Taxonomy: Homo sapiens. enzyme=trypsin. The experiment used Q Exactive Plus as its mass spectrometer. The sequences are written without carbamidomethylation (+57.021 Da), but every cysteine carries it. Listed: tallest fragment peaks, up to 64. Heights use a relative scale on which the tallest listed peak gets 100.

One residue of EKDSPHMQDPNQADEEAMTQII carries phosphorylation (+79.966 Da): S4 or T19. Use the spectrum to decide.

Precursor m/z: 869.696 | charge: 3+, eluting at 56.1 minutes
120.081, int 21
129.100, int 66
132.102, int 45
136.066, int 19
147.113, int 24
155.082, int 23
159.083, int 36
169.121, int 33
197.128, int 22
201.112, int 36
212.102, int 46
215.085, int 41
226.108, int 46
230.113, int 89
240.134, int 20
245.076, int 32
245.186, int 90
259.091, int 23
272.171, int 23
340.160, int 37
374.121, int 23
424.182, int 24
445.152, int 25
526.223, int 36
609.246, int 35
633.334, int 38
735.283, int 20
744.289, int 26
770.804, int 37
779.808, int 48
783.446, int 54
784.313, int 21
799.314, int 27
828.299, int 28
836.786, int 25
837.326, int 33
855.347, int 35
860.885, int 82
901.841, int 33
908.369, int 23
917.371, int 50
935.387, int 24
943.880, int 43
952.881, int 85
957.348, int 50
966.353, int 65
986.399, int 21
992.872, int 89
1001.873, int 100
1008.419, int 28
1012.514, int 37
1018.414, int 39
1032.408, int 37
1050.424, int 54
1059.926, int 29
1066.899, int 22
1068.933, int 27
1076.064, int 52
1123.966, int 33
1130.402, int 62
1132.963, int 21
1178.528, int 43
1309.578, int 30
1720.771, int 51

The observation of b(13) 2+ at 779.808, b(16) 2+ at 966.353 and b(17) 2+ at 1001.873 is consistent with S4 and inconsistent with T19. The modification lies on S4, hence EKDS(ph)PHMQDPNQADEEAMTQII.

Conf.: 99%
What each peak is:
mz,ion
1001.873,b(17) 2+
245.186,y(2)
230.113,int TQ
992.872,b(17)-H2O 2+
952.881,b(17)-H3PO4 2+
966.353,b(16) 2+
1130.402,b(9)-H2O
1050.424,b(9)-H3PO4
957.348,b(16)-H2O 2+
917.371,b(16)-H3PO4 2+
779.808,b(13) 2+
212.102,int PN
132.102,y(1)
1018.414,b(18)-H3PO4 2+
770.804,b(13)-H2O 2+
340.160,int PNQ
526.223,int PNQAD
609.246,int PHMQD
837.326,b(14) 2+
901.841,b(15) 2+
245.076,int DE
828.299,b(14)-H2O 2+
1068.933,b(19)-H3PO4 2+
744.289,b(12) 2+
935.387,b(8)-H3PO4
374.121,int DEE
259.091,int EE
1132.963,b(20)-H3PO4 2+
240.134,b(2)-H2O
735.283,b(12)-H2O 2+